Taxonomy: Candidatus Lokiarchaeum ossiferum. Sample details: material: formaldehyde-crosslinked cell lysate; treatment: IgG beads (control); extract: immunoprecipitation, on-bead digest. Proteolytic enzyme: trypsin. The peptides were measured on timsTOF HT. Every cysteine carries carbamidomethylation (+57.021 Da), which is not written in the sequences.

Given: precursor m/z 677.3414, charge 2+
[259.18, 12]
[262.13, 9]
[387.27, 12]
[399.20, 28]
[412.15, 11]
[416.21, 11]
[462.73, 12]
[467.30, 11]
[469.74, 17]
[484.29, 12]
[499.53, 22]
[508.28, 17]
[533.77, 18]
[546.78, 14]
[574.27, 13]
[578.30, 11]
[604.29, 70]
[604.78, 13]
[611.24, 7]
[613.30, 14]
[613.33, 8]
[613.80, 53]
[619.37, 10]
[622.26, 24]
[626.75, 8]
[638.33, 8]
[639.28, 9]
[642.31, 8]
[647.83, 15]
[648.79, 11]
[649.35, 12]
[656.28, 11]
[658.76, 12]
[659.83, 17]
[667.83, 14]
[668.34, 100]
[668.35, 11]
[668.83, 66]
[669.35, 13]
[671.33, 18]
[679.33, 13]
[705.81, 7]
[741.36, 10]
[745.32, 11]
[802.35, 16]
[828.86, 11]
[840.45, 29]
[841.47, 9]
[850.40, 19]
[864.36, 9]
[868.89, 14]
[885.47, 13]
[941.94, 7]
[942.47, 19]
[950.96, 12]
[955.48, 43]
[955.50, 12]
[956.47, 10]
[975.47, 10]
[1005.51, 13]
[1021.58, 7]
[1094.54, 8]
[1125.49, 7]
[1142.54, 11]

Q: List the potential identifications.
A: LVRDELNDHDK
Certainty: 99%

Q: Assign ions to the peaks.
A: 399.20 y3 +HDK, 741.36 y6 +LND, 484.29 b4, 613.33 b5 +E, 840.45 b7 +LN, 955.48 b8 +D, 546.78 b9^2+ +H, 604.29 b10^2+ +D, 611.24 y5-17, 668.34 precursor-18^2+, 668.83 precursor-17^2+

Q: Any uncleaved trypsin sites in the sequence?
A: 1: after R3.

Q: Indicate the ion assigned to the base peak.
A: The signal at m/z 668.34 is annotated precursor-18^2+: the whole peptide after loss of water.

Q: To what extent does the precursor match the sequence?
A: The computed m/z is 677.3415; the error is therefore -0.1 ppm.